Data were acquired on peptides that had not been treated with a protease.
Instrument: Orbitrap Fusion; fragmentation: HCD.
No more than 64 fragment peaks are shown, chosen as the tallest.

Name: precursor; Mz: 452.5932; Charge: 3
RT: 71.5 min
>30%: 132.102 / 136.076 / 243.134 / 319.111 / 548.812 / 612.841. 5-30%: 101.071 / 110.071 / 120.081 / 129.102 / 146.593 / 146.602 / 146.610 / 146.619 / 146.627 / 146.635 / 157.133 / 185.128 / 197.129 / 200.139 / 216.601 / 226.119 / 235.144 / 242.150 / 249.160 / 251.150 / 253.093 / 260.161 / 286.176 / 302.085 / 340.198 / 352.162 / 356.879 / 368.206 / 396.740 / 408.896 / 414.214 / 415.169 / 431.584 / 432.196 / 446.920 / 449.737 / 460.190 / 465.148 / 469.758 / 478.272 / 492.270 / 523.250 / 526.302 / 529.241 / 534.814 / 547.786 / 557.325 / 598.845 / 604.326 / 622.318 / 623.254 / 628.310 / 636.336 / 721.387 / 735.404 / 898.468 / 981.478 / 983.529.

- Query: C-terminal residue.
  It is leucine or isoleucine (L/I).

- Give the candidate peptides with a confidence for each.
  YLHDVKNILQL (prob. 99%)

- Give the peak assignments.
  132.102  y1
260.161  y2
414.214  b3
529.241  b4
628.310  b5
983.529  b8
492.270  b8²⁺
548.812  b9²⁺
612.841  b10²⁺
242.150  y2-H2O
243.134  y2-NH3
604.326  b10-NH3²⁺
249.160  a2
446.920  precursor-NH3³⁺
251.150  int. LH
253.093  int. HD
352.162  int. HDV
101.071  imm Q
110.071  imm H
136.076  imm Y

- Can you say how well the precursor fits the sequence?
  The theoretical value, m/z 452.5942, yields a relative error of -2.3 ppm.

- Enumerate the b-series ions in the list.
  b3, b4, b5, b8, b9 and b10.